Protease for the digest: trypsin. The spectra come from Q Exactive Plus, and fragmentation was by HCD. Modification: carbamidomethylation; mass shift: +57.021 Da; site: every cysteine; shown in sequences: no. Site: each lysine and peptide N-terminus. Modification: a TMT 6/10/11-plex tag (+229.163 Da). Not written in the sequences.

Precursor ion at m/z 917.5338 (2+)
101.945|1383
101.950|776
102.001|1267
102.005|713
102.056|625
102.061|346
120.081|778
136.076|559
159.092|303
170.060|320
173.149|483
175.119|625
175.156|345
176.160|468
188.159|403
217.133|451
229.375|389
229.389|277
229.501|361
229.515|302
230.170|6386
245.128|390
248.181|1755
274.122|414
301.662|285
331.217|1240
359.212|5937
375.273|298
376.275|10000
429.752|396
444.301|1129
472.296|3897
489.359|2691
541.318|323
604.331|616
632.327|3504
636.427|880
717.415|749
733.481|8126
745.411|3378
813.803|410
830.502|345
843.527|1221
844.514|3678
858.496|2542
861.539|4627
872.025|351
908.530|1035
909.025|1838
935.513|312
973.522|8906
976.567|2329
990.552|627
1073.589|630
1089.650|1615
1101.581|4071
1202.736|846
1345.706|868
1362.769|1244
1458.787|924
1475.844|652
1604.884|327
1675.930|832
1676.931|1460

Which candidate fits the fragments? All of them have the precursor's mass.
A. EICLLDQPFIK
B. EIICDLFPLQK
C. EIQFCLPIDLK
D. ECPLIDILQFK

(A)
How many b and y ions does each candidate match? 19 for A, 10 for B, 8 for C and 4 for D.

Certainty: secure, 99%
Annotation:
- imm. E, 102.056
- imm. F, 120.081
- PF-CO internal, 217.133
- cleaved tag, 230.170
- PF internal, 245.128
- IC internal, 274.122
- a1, 331.217
- b1, 359.212
- y1, 376.275
- a2, 444.301
- b2, 472.296
- y2, 489.359
- a3, 604.331
- b3, 632.327
- y3, 636.427
- a4, 717.415
- y4, 733.481
- b4, 745.411
- a5, 830.502
- y5-NH3, 844.514
- b5, 858.496
- y5, 861.539
- p-H2O 2+, 908.530
- p-NH3 2+, 909.025
- b6, 973.522
- y6, 976.567
- a7, 1073.589
- y7, 1089.650
- b7, 1101.581
- y8, 1202.736
- b9, 1345.706
- y9, 1362.769
- b10, 1458.787
- y10, 1475.844